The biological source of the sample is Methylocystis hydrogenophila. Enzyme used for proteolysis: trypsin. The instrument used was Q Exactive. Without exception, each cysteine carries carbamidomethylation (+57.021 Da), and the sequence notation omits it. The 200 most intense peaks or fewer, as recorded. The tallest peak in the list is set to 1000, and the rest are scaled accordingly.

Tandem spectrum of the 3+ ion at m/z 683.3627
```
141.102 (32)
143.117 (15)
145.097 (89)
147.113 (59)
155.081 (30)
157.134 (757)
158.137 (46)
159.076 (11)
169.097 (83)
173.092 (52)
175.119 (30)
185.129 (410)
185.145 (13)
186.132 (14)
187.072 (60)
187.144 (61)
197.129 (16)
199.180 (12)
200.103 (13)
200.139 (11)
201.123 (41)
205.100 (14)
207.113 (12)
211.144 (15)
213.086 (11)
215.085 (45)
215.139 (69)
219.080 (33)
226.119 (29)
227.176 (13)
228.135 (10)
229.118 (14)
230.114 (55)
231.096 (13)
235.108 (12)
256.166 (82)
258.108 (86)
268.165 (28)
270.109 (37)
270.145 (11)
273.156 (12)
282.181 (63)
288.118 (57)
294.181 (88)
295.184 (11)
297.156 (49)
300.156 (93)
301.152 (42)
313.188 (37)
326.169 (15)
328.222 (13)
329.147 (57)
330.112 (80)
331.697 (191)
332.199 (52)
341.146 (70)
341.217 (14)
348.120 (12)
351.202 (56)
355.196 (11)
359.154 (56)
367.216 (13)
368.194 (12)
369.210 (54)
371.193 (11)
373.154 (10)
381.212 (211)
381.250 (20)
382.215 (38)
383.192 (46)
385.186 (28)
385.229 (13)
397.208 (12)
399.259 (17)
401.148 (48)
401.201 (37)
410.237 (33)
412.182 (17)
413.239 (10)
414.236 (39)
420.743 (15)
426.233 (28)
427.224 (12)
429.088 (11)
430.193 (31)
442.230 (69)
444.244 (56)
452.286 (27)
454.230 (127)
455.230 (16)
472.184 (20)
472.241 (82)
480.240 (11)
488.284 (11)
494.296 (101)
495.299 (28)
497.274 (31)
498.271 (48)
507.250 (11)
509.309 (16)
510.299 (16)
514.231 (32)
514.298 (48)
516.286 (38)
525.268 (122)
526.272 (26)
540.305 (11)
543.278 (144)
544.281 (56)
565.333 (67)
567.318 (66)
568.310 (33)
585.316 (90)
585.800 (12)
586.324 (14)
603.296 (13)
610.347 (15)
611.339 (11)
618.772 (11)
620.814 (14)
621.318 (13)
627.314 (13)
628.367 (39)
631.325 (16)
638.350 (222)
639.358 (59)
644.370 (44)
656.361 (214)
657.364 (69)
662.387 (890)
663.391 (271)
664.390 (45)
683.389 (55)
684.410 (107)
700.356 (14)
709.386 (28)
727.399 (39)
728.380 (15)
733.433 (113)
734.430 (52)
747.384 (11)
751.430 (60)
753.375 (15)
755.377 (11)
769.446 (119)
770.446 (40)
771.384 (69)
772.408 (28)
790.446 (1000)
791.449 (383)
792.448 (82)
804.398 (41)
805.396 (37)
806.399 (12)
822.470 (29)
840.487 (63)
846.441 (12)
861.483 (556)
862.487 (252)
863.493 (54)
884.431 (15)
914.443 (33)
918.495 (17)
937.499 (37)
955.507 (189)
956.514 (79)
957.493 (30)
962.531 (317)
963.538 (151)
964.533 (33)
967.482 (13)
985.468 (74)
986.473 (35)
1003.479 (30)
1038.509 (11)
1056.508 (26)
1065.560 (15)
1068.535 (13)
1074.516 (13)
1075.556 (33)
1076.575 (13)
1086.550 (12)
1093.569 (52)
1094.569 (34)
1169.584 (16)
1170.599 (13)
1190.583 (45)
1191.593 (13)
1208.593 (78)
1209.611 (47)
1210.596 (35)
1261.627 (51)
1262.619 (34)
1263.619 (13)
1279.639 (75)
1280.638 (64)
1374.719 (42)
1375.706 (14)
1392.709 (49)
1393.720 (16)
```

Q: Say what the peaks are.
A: 147.113 [y_1 +K] | 294.181 [y_2 +F] | 381.212 [y_3 +S] | 494.296 [y_4 +L] | 565.333 [y_5 +A] | 662.387 [y_6 +P] | 331.697 [y_6++] | 367.216 [y_7++ +A] | 790.446 [y_8 +G] | 861.483 [y_9 +A] | 962.531 [y_10 +T] | 1093.569 [y_11 +M] | 1208.593 [y_12 +D] | 1279.639 [y_13 +A] | 1392.709 [y_14 +L] | 185.129 [b_2 +AI] | 256.166 [b_3 +A] | 313.188 [b_4 +G] | 442.230 [b_5 +E] | 543.278 [b_6 +T] | 656.361 [b_7 +I] | 769.446 [b_8 +L] | 840.487 [b_9 +A] | 955.507 [b_10 +D] | 1086.550 [b_11 +M] | 1075.556 [y_11-H2O] | 1190.583 [y_12-H2O] | 1261.627 [y_13-H2O] | 1374.719 [y_14-H2O] | 525.268 [b_6-H2O] | 638.350 [b_7-H2O] | 751.430 [b_8-H2O] | 822.470 [b_9-H2O] | 937.499 [b_10-H2O] | 1068.535 [b_11-H2O] | 1169.584 [b_12-H2O] | 157.134 [a_2] | 414.236 [a_5] | 628.367 [a_7] | 141.102 [internal AP-CO] | 145.097 [internal TA-CO] | 155.081 [internal TA-H2O] | 159.076 [internal GE-CO] | 169.097 [internal AP] | 173.092 [internal TA] | 187.072 [internal GE] | 187.144 [internal TI-CO] | 197.129 [internal TI-H2O] | 199.180 [internal IL-CO] | 200.103 [internal AGA] | 201.123 [internal LS] | 207.113 [internal SF-CO] | 213.086 [internal ET-H2O] | 215.139 [internal TI] | 226.119 [internal GAP] | 227.176 [internal IL] | 230.114 [internal TAG] | 231.096 [internal ET] | 235.108 [internal SF] | 258.108 [internal AGE] | 270.109 [internal GET-H2O] | 282.181 [internal PAL] | 288.118 [internal GET] | 297.156 [internal AGAP] | 300.156 [internal LAD] | 301.152 [internal TAGA] | 328.222 [internal TIL] | 330.112 [internal DMT-H2O] | 348.120 [internal DMT] | 359.154 [internal AGET] | 371.193 [internal IAGE] | 399.259 [internal TILA] | 401.201 [internal GETI] | 413.239 [internal ILAD] | 158.137 [a_2 M+1] | 186.132 [b_2 M+1] | 295.184 [y_2 M+1] | 332.199 [y_6++ M+1] | 382.215 [y_3 M+1] | 495.299 [y_4 M+1] | 526.272 [b_6-H2O M+1] | 544.281 [b_6 M+1] | 639.358 [b_7-H2O M+1] | 657.364 [b_7 M+1] | 663.391 [y_6 M+1] | 664.390 [y_6 M+2] | 770.446 [b_8 M+1] | 791.449 [y_8 M+1] | 792.448 [y_8 M+2] | 862.487 [y_9 M+1] | 863.493 [y_9 M+2] | 956.514 [b_10 M+1] | 963.538 [y_10 M+1] | 1094.569 [y_11 M+1] | 1191.593 [y_12-H2O M+1] | 1280.638 [y_13 M+1] | 1393.720 [y_14 M+1]

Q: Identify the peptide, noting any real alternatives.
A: AIAGETILADMTAGAPALSFK
Confidence: almost certain

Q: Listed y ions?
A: y1, y2, y3, y4, y5, y6, y7, y8, y9, y10, y11, y12, y13 and y14.

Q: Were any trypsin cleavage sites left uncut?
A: Zero.

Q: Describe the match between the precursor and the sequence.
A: The mass error is +0.1 ppm, as the calculated m/z is 683.3626.